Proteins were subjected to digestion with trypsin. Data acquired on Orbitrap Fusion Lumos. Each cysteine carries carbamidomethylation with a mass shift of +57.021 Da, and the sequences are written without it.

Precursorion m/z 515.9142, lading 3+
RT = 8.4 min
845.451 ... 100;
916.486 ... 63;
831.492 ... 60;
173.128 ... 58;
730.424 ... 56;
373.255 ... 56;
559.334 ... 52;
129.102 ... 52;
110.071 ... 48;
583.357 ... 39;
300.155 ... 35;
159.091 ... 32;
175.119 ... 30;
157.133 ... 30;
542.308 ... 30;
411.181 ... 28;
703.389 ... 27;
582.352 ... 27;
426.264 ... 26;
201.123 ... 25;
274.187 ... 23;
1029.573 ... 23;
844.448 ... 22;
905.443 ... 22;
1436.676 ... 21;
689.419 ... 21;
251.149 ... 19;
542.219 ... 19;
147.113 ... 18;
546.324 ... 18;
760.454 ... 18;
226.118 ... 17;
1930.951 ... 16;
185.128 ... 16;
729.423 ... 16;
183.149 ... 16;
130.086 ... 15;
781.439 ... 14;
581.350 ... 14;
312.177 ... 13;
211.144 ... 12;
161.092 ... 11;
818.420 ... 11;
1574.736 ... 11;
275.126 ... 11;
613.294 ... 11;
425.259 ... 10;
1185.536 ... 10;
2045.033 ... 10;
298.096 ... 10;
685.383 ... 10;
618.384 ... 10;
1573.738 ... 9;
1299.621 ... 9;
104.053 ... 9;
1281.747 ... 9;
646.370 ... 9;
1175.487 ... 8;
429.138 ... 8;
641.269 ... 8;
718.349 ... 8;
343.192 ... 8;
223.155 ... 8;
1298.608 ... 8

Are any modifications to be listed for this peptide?
No, none.

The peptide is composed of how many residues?
It has 13 residues.

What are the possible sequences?
ICHMVSDGSWVVR
How sure: 0.99

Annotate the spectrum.
104.053 = imm. M, 110.071 = imm. H, 159.091 = imm. W, 175.119 = y1, 274.187 = y2, 343.192 = y6-H2O 2+, 373.255 = y3, 411.181 = b3, 429.138 = CHM internal, 542.219 = b4, 542.308 = y4-NH3, 559.334 = y4, 646.370 = y5, 685.383 = y6-H2O, 703.389 = y6, 818.420 = y7, 905.443 = y8

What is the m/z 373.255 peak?
m/z: 373.255 | Ion: y3 | Description: the last 3 residues (VVR), charge 1+

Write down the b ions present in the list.
b3 and b4.

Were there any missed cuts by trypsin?
Zero.

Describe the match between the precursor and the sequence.
The expected m/z is 515.9149, making the error -1.3 ppm.